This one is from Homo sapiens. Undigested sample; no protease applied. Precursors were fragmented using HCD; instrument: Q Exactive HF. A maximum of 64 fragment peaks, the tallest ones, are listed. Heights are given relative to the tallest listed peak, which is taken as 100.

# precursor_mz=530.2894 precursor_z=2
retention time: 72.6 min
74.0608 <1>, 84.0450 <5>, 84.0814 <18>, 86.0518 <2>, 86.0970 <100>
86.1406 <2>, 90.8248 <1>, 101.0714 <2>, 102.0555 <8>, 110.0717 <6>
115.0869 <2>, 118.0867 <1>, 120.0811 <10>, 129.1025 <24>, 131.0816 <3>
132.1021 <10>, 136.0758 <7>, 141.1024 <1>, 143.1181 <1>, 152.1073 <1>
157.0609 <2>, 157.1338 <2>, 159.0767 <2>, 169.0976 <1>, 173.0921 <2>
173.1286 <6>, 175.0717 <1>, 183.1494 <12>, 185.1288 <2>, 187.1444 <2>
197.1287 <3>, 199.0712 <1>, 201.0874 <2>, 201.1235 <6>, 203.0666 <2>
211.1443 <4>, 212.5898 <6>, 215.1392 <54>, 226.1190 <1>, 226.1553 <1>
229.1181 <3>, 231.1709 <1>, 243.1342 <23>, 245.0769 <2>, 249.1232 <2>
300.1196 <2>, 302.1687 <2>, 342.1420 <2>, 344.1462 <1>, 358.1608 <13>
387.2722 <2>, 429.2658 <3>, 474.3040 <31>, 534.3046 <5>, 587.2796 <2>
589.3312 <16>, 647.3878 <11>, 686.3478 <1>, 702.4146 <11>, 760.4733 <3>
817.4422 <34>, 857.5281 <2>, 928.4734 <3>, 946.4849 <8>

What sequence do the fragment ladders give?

Precursor at m/z 530.2894 and 2+, hence neutral mass 1058.564 Da.

y-ion series, C-terminus onward, starting at 19.018 (water plus a proton):
y1 132.1021: +113.0843 = L/I
y2 231.1709: +99.0688 = V
y3 387.2722: +156.1013 = R
y4 474.3040: +87.0318 = S
y5 589.3312: +115.0272 = D
y6 702.4146: +113.0834 = L/I
y7 817.4422: +115.0276 = D
y8 946.4849: +129.0427 = E
From the final y ion to the full peptide (MH+): 113.09 = L/I

b series from the N-terminal end, starting value H+ (1.007):
b2 243.1342: +242.1269 = a gap (could be E + L/I, or K + N, in either order)
b3 358.1608: +115.0266 = D
b? 928.4734: +570.3126 = an unassigned stretch
How far from the last b ion to MH+ minus water? 113.09 = L/I

The match is LEDLDSRVL (calculated mass 1058.561 Da). These steps cannot tell L from I.

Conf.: very high, 99%
Peak annotations: y1 at 132.1021 | y2 at 231.1709 | y3 at 387.2722 | y4 at 474.3040 | y5 at 589.3312 | y6 at 702.4146 | y7 at 817.4422 | y8 at 946.4849 | b2 at 243.1342 | b3 at 358.1608 | b8 at 928.4734 | a2 at 215.1392 | internal DS-CO at 175.0717 | internal DL-CO at 201.1235 | internal DS at 203.0666 | internal DL at 229.1181 | internal ED at 245.0769 | internal DLD at 344.1462 | immonium E-H2O at 84.0450 | immonium L/I at 86.0970 | immonium E at 102.0555